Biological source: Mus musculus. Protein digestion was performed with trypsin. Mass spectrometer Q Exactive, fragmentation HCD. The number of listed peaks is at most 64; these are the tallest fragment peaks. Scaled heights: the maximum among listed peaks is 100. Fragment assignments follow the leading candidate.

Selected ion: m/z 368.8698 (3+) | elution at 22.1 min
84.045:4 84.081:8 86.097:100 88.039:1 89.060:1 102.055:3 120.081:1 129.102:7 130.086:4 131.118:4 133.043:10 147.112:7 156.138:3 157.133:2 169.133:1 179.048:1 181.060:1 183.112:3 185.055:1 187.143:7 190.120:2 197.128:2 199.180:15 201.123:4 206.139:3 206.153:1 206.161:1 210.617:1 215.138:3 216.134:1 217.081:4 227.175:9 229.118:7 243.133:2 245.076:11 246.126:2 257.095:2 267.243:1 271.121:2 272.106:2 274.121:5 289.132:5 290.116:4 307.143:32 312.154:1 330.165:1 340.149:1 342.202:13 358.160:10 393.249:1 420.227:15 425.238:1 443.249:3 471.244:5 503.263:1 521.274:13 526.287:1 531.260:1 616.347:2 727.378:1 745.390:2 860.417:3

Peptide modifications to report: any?
Reportable modification: yes; carbamidomethylation on C8.

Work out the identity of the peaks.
{"147.112": "y1+ +K", "307.143": "y2+ +C[Carbamidomethyl]", "420.227": "y3+ +L", "210.617": "y3++", "521.274": "y4+ +T", "227.175": "b2+ +IL", "342.202": "b3+ +D", "471.244": "b4+ +E", "129.102": "y1-H2O+", "130.086": "y1-NH3+", "289.132": "y2-H2O+", "290.116": "y2-NH3+", "503.263": "y4-H2O+", "616.347": "y5-H2O+", "745.390": "y6-H2O+", "860.417": "y7-H2O+", "199.180": "a2+", "443.249": "a4+", "187.143": "internal LT-CO", "197.128": "internal LT-H2O", "201.123": "internal LD-CO", "215.138": "internal LT", "217.081": "internal DE-CO", "229.118": "internal LD", "243.133": "internal EL", "245.076": "internal DE", "246.126": "internal LC[Carbamidomethyl]-CO", "274.121": "internal LC[Carbamidomethyl]", "340.149": "internal LDE-H2O", "358.160": "internal LDE", "84.045": "immonium E-H2O", "84.081": "immonium K-NH3", "86.097": "immonium L/I", "88.039": "immonium D", "102.055": "immonium E", "133.043": "immonium C(cam)"}

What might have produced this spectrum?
{"ILDELTLC[Carbamidomethyl]K": "99%"}